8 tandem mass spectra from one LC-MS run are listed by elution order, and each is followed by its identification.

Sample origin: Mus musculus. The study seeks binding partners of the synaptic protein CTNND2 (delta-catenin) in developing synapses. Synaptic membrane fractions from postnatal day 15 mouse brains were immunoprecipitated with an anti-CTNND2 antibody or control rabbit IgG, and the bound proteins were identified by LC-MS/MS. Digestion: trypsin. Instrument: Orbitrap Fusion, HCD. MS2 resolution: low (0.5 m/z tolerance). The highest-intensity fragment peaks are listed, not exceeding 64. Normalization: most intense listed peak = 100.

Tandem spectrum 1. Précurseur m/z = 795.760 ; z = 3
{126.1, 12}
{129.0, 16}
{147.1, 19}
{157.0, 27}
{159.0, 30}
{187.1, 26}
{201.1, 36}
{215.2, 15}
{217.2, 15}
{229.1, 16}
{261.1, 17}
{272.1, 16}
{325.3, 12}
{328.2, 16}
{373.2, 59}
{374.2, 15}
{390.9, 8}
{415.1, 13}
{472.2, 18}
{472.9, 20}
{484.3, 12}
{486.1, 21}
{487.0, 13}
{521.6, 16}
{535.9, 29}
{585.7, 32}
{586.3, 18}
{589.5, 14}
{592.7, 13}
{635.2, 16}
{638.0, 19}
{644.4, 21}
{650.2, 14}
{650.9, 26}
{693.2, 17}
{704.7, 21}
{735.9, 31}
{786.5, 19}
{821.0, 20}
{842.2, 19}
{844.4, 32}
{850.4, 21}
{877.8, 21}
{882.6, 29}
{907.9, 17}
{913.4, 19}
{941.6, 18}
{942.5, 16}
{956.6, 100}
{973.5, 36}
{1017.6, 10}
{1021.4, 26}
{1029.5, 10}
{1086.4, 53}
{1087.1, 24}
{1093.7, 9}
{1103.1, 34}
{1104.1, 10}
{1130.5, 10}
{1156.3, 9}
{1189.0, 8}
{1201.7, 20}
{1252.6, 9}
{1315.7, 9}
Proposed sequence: DLVRKPYVVNDLEAEASLPEK
Certainty: almost certain
Not ruled out: -
Neutral mass: 2384.258 Da; Residues whose order the peaks leave open: D1-L2, K5-V9, A14-E15, A16-L18, P19-E20
Peaks accounted for: 129.0 = y1-H2O | 147.1 = y1 | 187.1 = y3^2+ | 201.1 = a2 | 229.1 = b2 | 328.2 = b3 | 373.2 = y3 | 374.2 = y3 iso1 | 484.3 = b4 | 486.1 = y4 or b8^2+ | 535.9 = b9^2+ | 644.4 = y6 | 844.4 = y8 | 941.6 = b17-H2O^2+ | 973.5 = y9 | 1029.5 = y18^2+ | 1086.4 = y10 | 1201.7 = y11 | 1315.7 = y12

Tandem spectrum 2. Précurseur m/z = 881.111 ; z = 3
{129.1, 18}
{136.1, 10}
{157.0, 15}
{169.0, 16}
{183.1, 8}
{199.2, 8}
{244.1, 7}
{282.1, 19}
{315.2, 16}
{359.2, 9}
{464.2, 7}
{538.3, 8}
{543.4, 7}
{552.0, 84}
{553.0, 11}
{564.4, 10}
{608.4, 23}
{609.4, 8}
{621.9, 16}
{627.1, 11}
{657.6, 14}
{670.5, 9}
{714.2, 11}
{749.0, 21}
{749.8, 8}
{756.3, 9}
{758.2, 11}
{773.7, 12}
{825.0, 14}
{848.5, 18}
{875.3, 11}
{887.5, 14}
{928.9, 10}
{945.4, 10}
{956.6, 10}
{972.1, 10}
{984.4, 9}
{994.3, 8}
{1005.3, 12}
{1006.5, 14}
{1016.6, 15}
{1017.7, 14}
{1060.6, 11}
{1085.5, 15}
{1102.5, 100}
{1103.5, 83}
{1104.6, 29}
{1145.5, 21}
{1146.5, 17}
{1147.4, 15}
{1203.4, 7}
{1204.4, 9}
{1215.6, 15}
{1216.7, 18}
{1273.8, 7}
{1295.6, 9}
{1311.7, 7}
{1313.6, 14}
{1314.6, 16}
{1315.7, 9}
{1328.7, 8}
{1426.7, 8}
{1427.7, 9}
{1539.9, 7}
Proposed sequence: EANKLAEMEEPALLPGENIKDMAK
Certainty: almost certain
Not ruled out: -
Neutral mass: 2640.311 Da; Residues whose order the peaks leave open: E1-N3, K4-E7, P15-K20, D21-K24
Peaks accounted for: 129.1 = y1-H2O | 183.1 = b2-H2O | 315.2 = b3 | 464.2 = y4 | 538.3 = b5-H2O | 552.0 = y10^2+ | 608.4 = y11^2+ | 621.9 = b11^2+ | 657.6 = b12^2+ | 714.2 = b13^2+ | 749.0 = y14^2+ | 756.3 = b7 | 875.3 = p-H2O^3+ | 887.5 = b8 | 1016.6 = b19-H2O^2+ or b9 | 1085.5 = y10-NH3 | 1102.5 = y10 | 1103.5 = y10 iso1 | 1145.5 = b10 | 1146.5 = b10 iso1 | 1203.4 = b22-H2O^2+ | 1215.6 = y11 | 1295.6 = b12-H2O | 1311.7 = y12-NH3 | 1313.6 = b12 | 1328.7 = y12 | 1426.7 = b13 | 1539.9 = b14

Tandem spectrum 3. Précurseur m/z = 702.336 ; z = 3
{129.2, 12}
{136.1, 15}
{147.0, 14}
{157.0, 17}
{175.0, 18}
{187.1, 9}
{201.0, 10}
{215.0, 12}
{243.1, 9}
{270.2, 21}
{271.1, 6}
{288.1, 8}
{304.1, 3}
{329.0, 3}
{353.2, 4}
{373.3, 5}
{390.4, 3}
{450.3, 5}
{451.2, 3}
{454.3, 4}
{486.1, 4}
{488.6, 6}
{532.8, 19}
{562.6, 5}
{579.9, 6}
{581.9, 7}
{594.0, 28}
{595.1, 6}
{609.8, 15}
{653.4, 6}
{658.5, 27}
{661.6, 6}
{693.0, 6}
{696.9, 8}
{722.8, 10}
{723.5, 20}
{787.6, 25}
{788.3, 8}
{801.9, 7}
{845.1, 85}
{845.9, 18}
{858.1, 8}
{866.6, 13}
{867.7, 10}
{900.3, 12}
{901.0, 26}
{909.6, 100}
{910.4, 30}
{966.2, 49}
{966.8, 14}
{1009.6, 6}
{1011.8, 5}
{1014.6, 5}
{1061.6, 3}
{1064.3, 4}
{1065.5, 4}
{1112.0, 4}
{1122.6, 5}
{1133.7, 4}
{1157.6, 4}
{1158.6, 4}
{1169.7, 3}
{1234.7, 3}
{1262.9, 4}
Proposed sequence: SSLEDEEEPIRSPWFGAR
Certainty: almost certain
Not ruled out: -
Neutral mass: 2103.986 Da; Residues whose order the peaks leave open: S2-L3, P9-W14, F15-R18
Peaks accounted for: 147.0 = a2 | 157.0 = b2-H2O or y1-H2O | 175.0 = y1 or b2 | 270.2 = b3-H2O | 288.1 = b3 | 450.3 = y4 | 594.0 = y10^2+ | 658.5 = y11^2+ | 722.8 = y12^2+ | 787.6 = y13^2+ | 845.1 = y14^2+ | 909.6 = y15^2+ | 966.2 = y16^2+ or b17^2+ | 1009.6 = y17^2+

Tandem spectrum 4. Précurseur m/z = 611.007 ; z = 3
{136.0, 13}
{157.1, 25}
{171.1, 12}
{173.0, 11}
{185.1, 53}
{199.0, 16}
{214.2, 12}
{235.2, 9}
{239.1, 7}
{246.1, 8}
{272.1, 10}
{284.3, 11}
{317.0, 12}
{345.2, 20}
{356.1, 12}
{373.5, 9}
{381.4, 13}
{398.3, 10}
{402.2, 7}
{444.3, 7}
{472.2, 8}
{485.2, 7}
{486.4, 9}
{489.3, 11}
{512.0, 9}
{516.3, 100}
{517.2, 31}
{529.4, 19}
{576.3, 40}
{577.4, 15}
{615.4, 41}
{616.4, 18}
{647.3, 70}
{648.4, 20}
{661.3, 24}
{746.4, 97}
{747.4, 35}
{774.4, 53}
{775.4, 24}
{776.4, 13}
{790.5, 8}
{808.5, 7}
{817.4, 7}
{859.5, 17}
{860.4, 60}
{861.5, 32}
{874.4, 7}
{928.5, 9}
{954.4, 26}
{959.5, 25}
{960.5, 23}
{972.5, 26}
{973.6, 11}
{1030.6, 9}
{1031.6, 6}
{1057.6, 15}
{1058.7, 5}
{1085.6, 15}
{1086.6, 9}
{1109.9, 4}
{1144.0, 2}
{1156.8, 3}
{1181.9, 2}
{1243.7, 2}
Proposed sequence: LRDEFIPTIVASSNLR
Certainty: almost certain
Not ruled out: -
Neutral mass: 1829.999 Da; Residues whose order the peaks leave open: L1-F5, P7-T8, N14-R16
Peaks accounted for: 157.1 = y1-H2O | 402.2 = y3 | 489.3 = y4 | 529.4 = y10^2+ | 576.3 = y5 | 577.4 = y5 iso1 | 647.3 = y6 | 648.4 = y6 iso1 | 661.3 = b5 | 746.4 = y7 | 747.4 = y7 iso1 | 774.4 = b6 | 775.4 = b6 iso1 | 859.5 = y8 or y15^2+ | 972.5 = b8 | 973.6 = b8 iso1 | 1057.6 = y10 | 1058.7 = y10 iso1 | 1085.6 = b9 | 1086.6 = b9 iso1

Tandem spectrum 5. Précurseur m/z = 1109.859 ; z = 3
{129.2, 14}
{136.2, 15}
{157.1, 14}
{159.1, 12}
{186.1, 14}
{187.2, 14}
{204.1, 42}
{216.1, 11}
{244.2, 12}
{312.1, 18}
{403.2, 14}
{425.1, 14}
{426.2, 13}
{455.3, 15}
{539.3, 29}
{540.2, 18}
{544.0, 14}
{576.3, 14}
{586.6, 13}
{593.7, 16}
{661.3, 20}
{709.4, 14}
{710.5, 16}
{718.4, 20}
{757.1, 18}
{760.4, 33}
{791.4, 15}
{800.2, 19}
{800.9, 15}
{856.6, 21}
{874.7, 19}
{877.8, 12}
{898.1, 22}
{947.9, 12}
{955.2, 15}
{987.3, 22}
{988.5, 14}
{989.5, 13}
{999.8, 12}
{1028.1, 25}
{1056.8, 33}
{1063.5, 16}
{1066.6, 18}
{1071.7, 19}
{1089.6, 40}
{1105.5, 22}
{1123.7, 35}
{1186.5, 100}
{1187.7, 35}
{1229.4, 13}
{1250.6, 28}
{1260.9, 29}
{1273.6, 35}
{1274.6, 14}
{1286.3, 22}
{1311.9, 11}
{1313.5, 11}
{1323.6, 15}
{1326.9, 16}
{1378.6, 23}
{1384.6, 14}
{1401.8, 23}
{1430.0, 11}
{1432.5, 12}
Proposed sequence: SNSHLPANSQDVQGYITNQSPESIVEEAQGK
Certainty: almost certain
Not ruled out: -
Neutral mass: 3326.555 Da; Residues whose order the peaks leave open: S1-L5, P6-D11, Y15-N18, E22-I24, A28-Q29, G30-K31
Peaks accounted for: 136.2 = Y immonium | 186.1 = y2-H2O | 204.1 = y2 | 403.2 = y4 | 539.3 = b5 | 576.3 = b11^2+ | 661.3 = y6 | 718.4 = b14^2+ | 760.4 = y7 | 800.2 = b15^2+ or y15-H2O^2+ | 856.6 = b16^2+ or y16-H2O^2+ | 898.1 = b17-H2O^2+ | 955.2 = b18-H2O^2+ | 1028.1 = b19^2+ | 1071.7 = b20^2+ | 1089.6 = y10 | 1186.5 = y11 | 1187.7 = y11 iso1 | 1250.6 = b12 | 1273.6 = y12 | 1274.6 = y12 iso1 | 1378.6 = b13 | 1384.6 = y13-NH3 | 1401.8 = y13

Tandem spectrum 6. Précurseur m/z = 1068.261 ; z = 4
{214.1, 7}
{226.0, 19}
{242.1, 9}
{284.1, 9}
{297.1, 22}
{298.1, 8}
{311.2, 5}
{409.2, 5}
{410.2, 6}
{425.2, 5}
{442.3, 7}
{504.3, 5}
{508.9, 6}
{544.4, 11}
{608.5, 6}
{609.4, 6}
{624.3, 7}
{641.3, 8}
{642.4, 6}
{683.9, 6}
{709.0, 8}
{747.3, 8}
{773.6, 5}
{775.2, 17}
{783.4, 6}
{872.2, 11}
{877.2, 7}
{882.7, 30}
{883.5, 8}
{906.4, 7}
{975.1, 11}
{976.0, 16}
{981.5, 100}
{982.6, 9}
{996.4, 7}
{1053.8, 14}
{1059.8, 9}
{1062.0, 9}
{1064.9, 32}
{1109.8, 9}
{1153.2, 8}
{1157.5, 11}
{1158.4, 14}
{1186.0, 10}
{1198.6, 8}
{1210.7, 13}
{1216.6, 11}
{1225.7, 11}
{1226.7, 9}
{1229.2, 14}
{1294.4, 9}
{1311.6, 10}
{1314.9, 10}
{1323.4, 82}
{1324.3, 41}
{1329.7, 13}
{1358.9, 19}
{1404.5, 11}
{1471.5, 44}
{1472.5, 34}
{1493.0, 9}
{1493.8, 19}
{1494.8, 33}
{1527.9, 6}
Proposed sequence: QISIDESENAELPQAPEAENSTEELEPSPPLRQLEDHK
Certainty: highly likely
Not ruled out: -
Neutral mass: 4269.015 Da; Residues whose order the peaks leave open: Q1-I2, S3-I4, D5-N9, P13-Q14, P16-A18, N20-E26, P27-Q33, L34-D36, H37-K38
Peaks accounted for: 214.1 = a2 | 242.1 = b2 | 284.1 = y2 | 311.2 = b3-H2O | 425.2 = b4-NH3 | 442.3 = b4 | 508.9 = b9^2+ | 544.4 = b10^2+ | 624.3 = y5-NH3 | 641.3 = y5 | 709.0 = y12^2+ | 783.4 = y20^3+ | 882.7 = y23^3+ | 906.4 = y24^3+ | 981.5 = y26^3+ | 1062.0 = y28^3+ | 1109.8 = y19^2+ | 1198.6 = b11-H2O | 1216.6 = b11 | 1311.6 = b12-H2O | 1314.9 = y35^3+ or y23-NH3^2+ | 1323.4 = y23^2+ | 1329.7 = b12 | 1358.9 = y24^2+ | 1471.5 = y26^2+

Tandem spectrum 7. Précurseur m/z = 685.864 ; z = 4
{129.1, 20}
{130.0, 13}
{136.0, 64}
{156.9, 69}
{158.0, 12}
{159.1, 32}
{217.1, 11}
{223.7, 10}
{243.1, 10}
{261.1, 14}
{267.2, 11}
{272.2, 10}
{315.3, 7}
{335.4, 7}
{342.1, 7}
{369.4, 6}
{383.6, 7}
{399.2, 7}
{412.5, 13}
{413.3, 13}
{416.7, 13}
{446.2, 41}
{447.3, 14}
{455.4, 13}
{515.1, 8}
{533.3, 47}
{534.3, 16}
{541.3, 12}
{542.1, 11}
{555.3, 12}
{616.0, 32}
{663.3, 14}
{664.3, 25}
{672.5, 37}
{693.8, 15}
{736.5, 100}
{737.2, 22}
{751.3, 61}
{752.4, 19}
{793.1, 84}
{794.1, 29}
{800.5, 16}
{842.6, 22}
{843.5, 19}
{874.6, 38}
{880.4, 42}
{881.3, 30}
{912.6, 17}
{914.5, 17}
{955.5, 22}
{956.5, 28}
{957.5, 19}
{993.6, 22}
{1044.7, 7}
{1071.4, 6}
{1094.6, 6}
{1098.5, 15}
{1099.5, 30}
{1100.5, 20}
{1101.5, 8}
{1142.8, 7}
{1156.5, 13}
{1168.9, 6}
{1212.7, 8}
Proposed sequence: KIIPNHELVGELAGLYLESMSPSSR
Certainty: almost certain
Not ruled out: -
Neutral mass: 2739.427 Da; Residues whose order the peaks leave open: K1-E7, L8-V9, G10-E11, A13-G14, P22-R25
Peaks accounted for: 136.0 = Y immonium | 223.7 = y4^2+ | 267.2 = y5^2+ | 416.7 = b7^2+ | 446.2 = y4 | 447.3 = y4 iso1 | 533.3 = y5 | 534.3 = y5 iso1 | 616.0 = b11^2+ | 664.3 = y6 | 672.5 = b12^2+ | 736.5 = b14^2+ | 751.3 = y7 | 752.4 = y7 iso1 | 793.1 = b15^2+ | 874.6 = b16^2+ | 880.4 = y8 | 881.3 = y8 iso1 | 993.6 = y9 | 1044.7 = b9 | 1156.5 = y10 | 1212.7 = b11-H2O

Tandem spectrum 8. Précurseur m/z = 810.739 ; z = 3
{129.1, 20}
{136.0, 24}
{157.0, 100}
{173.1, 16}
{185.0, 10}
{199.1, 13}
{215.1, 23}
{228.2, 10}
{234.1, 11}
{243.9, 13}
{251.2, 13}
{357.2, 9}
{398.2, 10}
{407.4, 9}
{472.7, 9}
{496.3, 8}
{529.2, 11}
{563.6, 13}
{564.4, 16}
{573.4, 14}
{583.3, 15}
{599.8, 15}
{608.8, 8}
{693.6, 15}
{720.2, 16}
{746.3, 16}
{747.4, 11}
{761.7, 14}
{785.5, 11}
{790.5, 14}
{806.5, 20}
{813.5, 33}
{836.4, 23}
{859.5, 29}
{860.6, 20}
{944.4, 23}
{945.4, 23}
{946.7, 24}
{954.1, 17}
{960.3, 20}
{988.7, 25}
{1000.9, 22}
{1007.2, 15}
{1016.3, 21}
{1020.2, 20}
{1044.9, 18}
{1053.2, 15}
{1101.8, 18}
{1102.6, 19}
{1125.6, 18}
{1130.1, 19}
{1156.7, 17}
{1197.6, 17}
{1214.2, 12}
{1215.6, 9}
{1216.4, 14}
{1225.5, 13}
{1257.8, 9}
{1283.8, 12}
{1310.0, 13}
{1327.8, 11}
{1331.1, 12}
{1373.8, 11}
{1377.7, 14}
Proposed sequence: LHATEFNMLSALNEIYSYVSK
Certainty: almost certain
Not ruled out: -
Neutral mass: 2429.195 Da; Residues whose order the peaks leave open: L1-H2, A3-N7, S10-L12, Y18-V19, S20-K21
Peaks accounted for: 136.0 = Y immonium | 234.1 = y2 | 251.2 = b2 | 407.4 = b7^2+ | 496.3 = y4 | 583.3 = y5 | 608.8 = y10^2+ or b11^2+ | 746.3 = y6 | 785.5 = a7 | 813.5 = b7 | 859.5 = y7 | 860.6 = y7 iso1 | 944.4 = b8 | 988.7 = y8 | 1102.6 = y9 | 1215.6 = y10 or b11 | 1373.8 = y12